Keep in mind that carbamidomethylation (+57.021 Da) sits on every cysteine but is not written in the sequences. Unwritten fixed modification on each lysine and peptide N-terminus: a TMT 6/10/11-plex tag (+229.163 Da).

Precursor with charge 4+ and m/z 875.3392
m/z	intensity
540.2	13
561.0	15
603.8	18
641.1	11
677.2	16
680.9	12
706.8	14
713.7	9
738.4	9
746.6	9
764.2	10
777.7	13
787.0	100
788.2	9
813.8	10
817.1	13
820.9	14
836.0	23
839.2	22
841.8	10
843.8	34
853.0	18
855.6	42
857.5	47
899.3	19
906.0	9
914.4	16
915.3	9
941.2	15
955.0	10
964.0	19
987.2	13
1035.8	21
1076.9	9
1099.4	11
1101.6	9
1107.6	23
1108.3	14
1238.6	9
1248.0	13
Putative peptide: HRPQSSDCCSQPSAGSSCCGGGSGQHSGGCC
Reliability: 0.90
Chemical formula: C126[13C]4H205N48[15N]O53S6
Theoretical neutral mass: 3497.3281 Da
Explained intensity: 27%
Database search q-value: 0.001
Taxon: Homo sapiens
Precursor neutral mass: 3497.328 Da
Order not fixed by the main ion series: H1-Q11, P12-A14, G15-S16, S17-C19, G20-Q25, S27-C31
Marked peaks:
mz,ion
540.2,y5
561.0,y12^2
677.2,y6
764.2,y15^2
787.0,b11^2
914.4,b14^2
964.0,y20^2

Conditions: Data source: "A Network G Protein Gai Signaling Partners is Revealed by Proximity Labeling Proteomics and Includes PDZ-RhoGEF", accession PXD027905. Organism(s): Homo sapiens. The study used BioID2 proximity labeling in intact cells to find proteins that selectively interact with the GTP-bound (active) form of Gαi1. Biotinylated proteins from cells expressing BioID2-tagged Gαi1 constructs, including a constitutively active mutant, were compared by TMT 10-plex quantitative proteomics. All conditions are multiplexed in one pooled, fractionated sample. The proteins were cleaved with trypsin. Instrument used: Orbitrap Fusion. Fragmentation used: CID. Fragment tolerance: 0.5 m/z.